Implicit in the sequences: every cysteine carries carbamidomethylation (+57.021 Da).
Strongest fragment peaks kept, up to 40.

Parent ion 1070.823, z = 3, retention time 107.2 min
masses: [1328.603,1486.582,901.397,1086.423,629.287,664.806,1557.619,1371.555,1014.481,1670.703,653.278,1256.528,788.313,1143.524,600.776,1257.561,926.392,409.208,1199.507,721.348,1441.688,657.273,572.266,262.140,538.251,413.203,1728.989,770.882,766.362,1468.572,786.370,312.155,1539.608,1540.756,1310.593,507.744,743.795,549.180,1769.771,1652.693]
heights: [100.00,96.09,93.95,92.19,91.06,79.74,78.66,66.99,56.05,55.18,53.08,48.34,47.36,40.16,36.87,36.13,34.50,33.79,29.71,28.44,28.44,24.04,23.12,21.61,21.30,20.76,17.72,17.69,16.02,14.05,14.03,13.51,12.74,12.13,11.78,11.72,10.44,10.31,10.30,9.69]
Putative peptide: DPVTDEMILEGGALVLADN[Deamidated]GICCIDEFDK (80%) or PDVTDEMILEGGALVLADN[Deamidated]GICCIDEFDK (15%)
The peaks leave doubt about the order of one residue pair.
Ion assignments under the best match: 262.140 y2 | 312.155 b3 | 409.208 y3 | 413.203 b4 | 538.251 y4 | 549.180 CCID internal | 653.278 y5 | 657.273 b6 | 743.795 y12^2+ | 766.362 y6 | 788.313 b7 | 901.397 b8 | 926.392 y7 | 1014.481 b9 | 1086.423 y8 | 1143.524 b10 | 1199.507 y9 | 1256.528 y10 | 1257.561 b12 | 1310.593 b13-H2O | 1328.603 b13 | 1371.555 y11 | 1441.688 b14 | 1468.572 y12-H2O | 1486.582 y12 | 1539.608 y13-H2O | 1540.756 b15 | 1557.619 y13 | 1652.693 y14-H2O | 1670.703 y14 | 1769.771 y15

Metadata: The sample comes from Saccharomyces cerevisiae. Sample details: run type: fraction series; material: purified MCM2-7 double hexamer-Sld3/Sld7 protein complex; treatment: BS3 crosslinking; dose: 5 mM BS3; extract: tryptic peptides, size exclusion enriched crosslinked peptides; fraction: SEC fraction 7. The sample was digested using trypsin. The peptides were measured on Orbitrap Fusion Lumos.